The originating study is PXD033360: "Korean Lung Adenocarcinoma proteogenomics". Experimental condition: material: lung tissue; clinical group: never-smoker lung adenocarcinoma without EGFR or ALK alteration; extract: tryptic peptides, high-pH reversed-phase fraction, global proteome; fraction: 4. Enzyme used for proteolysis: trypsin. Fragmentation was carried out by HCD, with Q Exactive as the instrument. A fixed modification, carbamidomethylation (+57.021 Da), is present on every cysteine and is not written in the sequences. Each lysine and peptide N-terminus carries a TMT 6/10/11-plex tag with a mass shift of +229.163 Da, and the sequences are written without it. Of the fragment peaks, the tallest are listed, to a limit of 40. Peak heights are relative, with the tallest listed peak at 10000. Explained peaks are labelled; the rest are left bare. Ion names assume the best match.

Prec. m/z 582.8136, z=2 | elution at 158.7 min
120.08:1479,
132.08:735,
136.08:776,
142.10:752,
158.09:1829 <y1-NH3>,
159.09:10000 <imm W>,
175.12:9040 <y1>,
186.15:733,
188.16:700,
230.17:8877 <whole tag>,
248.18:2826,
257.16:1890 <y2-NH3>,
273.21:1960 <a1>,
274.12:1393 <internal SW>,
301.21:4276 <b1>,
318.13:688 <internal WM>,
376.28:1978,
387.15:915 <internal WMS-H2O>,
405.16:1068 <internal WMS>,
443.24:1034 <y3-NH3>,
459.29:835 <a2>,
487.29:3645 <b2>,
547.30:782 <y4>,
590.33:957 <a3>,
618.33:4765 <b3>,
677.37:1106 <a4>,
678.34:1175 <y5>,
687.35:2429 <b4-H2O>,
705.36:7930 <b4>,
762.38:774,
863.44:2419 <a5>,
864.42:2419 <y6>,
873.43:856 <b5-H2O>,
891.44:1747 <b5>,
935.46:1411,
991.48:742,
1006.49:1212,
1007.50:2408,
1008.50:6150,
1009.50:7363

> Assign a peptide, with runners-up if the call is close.
AWMSWVR
How sure: high, 99%
Close rivals: none